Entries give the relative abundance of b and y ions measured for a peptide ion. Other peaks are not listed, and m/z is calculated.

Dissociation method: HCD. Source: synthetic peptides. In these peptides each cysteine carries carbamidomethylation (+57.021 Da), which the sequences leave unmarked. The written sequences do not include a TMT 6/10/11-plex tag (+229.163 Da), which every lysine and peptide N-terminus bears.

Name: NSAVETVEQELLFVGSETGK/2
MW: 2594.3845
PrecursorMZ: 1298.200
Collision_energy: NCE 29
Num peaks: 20
502.2823 166 b3
534.3448 166 y3
601.3507 333 b4
730.3933 333 b5
807.4410 999 y6
831.4410 333 b6
906.5094 500 y7
930.5094 333 b7
1053.5778 666 y8
1059.5520 333 b8
1166.6619 333 y9
1187.6106 166 b9
1279.7460 166 y10
1316.6532 333 b10
1408.7885 166 y11
1429.7372 333 b11
1542.8213 500 b12
1665.8896 166 y13
1689.8896 166 b13
1788.9581 166 b14

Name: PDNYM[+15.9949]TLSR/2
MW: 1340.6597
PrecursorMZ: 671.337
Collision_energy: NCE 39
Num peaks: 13
175.1190 759 y1
262.1510 120 y2
327.2230 10 b1
375.2350 290 y3
442.2499 999 b2
476.2827 170 y4
556.2928 400 b3
719.3562 360 b4
866.3916 60 b5
900.4244 50 y7
967.4393 60 b6
1080.5233 20 b7
1167.5553 40 b8

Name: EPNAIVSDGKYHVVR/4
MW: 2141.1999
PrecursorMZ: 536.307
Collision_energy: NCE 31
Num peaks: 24
175.1190 50 y1
255.6610 10 y4 2+
274.1874 10 y2
359.2128 80 b1
363.2240 50 y7 3+
373.2558 20 y3
401.5663 10 y8 3+
430.5770 60 y9 3+
456.2656 30 b2
463.5998 140 y10 3+
501.2945 30 y11 3+
510.3147 20 y4
515.8216 10 y6 2+
524.9735 10 y12 3+
544.3323 250 y7 2+
570.3085 240 b3
601.8458 130 y8 2+
641.3456 659 b4
645.3618 779 y9 2+
673.3780 10 y5
694.8960 999 y10 2+
751.4380 100 y11 2+
754.4297 160 b5
786.9566 20 y12 2+

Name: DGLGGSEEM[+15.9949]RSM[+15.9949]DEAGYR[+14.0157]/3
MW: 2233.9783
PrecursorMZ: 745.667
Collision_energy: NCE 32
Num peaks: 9
189.1346 20 y1
345.1971 20 b1
480.2565 10 y4
609.2991 30 y5
631.2686 10 y10 2+
724.3260 999 y6
813.8505 10 b13 2+
845.4202 20 b7
974.4628 30 b8

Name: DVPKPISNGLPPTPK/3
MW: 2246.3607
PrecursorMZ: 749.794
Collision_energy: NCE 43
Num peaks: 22
237.1679 60 y2 2+
287.6917 10 y3 2+
336.2181 20 y4 2+
345.1971 420 b1
376.2757 180 y1
384.7445 140 y5 2+
444.2656 190 b2
449.7917 170 b4 2+
473.3285 999 y2
498.3181 30 b5 2+
554.8602 70 b6 2+
574.3762 120 y3
598.3762 50 b7 2+
655.3976 190 b8 2+
671.4290 210 y4
683.9084 240 b9 2+
740.4504 50 b10 2+
768.4817 280 y5
898.5762 70 b4
1108.7130 20 b6
1309.7880 10 b8
1366.8094 20 b9

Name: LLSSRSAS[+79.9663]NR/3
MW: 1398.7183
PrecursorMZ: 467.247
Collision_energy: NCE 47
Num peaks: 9
175.1190 769 y1
289.1619 140 y2
343.2543 999 b1
393.7554 180 b5 2+
437.2714 40 b6 2+
456.3383 519 b2
472.7899 40 b7 2+
543.3704 240 b3
630.4024 60 b4

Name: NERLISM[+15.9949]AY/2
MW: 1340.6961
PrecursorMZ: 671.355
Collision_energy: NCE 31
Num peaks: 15
182.0812 910 y1
253.1183 624 y2
344.2131 250 b1
371.7241 232 b4 2+
428.2661 624 b5 2+
471.7821 839 b6 2+
473.2557 464 b2
487.1857 107 y4
545.2999 999 b7 2+
580.8184 660 b8 2+
629.3568 303 b3
742.4409 161 b4
855.5250 375 b5
869.4550 161 y7
942.5570 357 b6